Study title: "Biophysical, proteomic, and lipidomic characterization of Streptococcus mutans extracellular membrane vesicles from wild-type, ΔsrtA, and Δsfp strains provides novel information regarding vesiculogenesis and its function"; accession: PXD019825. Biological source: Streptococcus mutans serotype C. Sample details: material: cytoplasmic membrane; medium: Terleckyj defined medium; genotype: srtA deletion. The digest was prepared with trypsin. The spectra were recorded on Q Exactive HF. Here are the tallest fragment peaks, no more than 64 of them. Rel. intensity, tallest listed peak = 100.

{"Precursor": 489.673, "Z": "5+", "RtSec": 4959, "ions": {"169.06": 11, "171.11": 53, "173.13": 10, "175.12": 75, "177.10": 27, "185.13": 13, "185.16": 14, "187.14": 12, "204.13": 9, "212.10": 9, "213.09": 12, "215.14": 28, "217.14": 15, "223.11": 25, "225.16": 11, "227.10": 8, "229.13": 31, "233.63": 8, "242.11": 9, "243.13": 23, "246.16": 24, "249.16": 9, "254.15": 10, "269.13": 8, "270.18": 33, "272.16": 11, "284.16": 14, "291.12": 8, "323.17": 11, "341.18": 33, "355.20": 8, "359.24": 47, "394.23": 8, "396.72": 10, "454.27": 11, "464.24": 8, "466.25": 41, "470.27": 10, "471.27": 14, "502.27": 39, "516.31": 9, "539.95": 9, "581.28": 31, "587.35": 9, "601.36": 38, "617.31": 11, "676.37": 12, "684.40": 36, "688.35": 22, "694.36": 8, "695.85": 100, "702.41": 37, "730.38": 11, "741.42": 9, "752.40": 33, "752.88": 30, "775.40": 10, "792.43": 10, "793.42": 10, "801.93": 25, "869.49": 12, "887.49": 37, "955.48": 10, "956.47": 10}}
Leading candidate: VATSIYGTIKPDPTLGQTIEIAR (90%)
PTMs: none
Molecular formula: C109H182N28O35
Matched intensity: 38%
Bond coverage: 9 of 22
Protein: Aldehyde-alcohol dehydrogenase (adhE, A0AAX1K2M4)
Protein's organism: Streptococcus mutans
Precursor neutral mass: 2443.329 Da
What each peak is:
* 175.12 = y1
* 171.11 = b2
* 359.24 = y3
* 601.36 = y5
* 887.49 = y8
* 702.41 = y6
* 684.40 = y6-H2O
* 341.18 = b4-H2O
* 229.13 = y2-NH3
* 246.16 = y2
* 869.49 = y8-H2O
* 272.16 = b3
* 454.27 = b5-H2O
* 254.15 = b3-H2O
* 793.42 = b8
* 470.27 = y4-H2O
* 775.40 = b8-H2O